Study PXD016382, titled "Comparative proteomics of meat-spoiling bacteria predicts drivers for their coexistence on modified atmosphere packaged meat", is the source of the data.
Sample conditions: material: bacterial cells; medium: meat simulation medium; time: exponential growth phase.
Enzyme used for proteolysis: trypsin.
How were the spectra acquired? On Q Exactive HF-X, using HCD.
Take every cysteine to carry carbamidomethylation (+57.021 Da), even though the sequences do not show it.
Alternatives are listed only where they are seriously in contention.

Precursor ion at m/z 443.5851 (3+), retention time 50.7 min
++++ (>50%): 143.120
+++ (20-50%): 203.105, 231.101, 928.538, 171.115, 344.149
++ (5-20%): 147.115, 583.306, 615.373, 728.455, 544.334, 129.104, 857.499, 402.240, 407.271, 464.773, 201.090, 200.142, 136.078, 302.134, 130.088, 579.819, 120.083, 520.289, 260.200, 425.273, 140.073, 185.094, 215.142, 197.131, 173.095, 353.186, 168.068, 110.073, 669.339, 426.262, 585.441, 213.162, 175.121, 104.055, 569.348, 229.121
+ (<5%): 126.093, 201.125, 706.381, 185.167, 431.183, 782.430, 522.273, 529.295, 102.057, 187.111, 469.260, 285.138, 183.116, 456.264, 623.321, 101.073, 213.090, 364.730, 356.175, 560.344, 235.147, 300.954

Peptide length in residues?
12 amino acid residues.

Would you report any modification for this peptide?
No.

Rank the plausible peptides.
* AVTEAELAHFLK - 0.99

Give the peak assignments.
y1 = 147.115, y2 = 260.200, y3 = 407.271, y4 = 544.334, y5 = 615.373, y6 = 728.455, y6^2 = 364.730, y7 = 857.499, y8 = 928.538, y8^2 = 464.773, y9^2 = 529.295, y10^2 = 579.819, b2 = 171.115, y1-H2O = 129.104, y1-NH3 = 130.088, y9-H2O^2 = 520.289, a2 = 143.120, internal EA-CO = 173.095, internal VT-H2O = 183.116, internal EA = 201.090, internal VT = 201.125, internal TE-CO = 203.105, internal TE-H2O = 213.090, internal TE = 231.101, internal HF = 285.138, internal AHF = 356.175, internal TEAE = 431.183, internal LAHF = 469.260, imm. E = 102.057, imm. H = 110.073, imm. F = 120.083

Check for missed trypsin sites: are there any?
Count: 0.